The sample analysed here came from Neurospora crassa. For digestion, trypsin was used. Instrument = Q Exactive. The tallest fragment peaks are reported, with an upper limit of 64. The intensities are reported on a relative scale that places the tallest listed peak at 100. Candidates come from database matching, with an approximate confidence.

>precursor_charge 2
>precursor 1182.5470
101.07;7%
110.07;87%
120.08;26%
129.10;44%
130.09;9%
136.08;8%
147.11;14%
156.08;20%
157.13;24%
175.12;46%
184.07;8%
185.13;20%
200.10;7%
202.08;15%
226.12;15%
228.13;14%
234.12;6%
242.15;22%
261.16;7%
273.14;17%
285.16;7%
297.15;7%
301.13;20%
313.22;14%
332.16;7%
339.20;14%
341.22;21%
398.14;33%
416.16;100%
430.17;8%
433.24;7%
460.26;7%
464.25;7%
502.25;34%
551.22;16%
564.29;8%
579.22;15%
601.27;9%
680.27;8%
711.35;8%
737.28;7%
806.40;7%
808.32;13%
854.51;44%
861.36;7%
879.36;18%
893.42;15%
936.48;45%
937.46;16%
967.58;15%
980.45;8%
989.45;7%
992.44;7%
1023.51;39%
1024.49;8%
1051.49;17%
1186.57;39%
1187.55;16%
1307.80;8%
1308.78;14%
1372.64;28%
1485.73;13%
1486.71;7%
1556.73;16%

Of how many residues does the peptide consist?
The peptide is 21 residues long.

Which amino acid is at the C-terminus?
Arginine, symbol R.

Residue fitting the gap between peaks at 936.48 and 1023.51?
The separation is 87.03, consistent with serine (S) at residue mass 87.03.

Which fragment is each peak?
175.12: y1
564.29: y5
711.35: y6
936.48: y9
1023.51: y10
1186.57: y11
1372.64: y12
1485.73: y13
893.42: y17(2+)
416.16: b3
579.22: b4
680.27: b5
737.28: b6
808.32: b7
879.36: b8
992.44: b9
398.14: b3-H2O
861.36: b8-H2O
551.22: a4
157.13: int AL-CO
185.13: int AL
200.10: int GAA
226.12: int PGA
273.14: int HY-CO
301.13: int HY
110.07: immonium H
120.08: immonium F
136.08: immonium Y

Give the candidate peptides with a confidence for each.
YDHYTGAALWYSPGAFANGFR
ID confidence: very strong

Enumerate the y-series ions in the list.
y1, y5, y6, y9, y10, y11, y12, y13 and y17.